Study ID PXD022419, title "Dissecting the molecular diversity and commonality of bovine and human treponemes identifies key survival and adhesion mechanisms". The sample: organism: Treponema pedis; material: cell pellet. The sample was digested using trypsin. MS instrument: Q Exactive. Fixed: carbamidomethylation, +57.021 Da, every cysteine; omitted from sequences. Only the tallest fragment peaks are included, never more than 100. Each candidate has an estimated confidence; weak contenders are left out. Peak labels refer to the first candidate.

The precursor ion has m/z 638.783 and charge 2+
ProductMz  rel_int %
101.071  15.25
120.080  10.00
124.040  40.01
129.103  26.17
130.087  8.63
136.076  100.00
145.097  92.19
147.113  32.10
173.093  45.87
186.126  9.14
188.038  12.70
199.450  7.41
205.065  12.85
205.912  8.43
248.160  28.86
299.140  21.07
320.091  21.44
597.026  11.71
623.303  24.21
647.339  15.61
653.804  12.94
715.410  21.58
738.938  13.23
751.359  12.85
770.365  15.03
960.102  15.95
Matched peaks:
147.11 → y1 +K
248.16 → y2 +T
623.30 → y5 +LM[+15.9949]D
770.37 → y6 +F
173.09 → b2 +TA
129.10 → y1-H2O
130.09 → y1-NH3
145.10 → a2
120.08 → imm(F)
Proposed sequence: TASSCFLM[+15.9949]DTK (0.99)
Modified residues: oxidation on M8
Formula: C52H85N13O20S2
Calculated monoisotopic mass: 1275.5475 Da
Share of listed intensity explained: 45%
Bonds covered: 5 of 10
Protein match: Phosphate acetyltransferase (pta, S6A3H8)
Residues: 149-159
Neutral mass: 1275.551 Da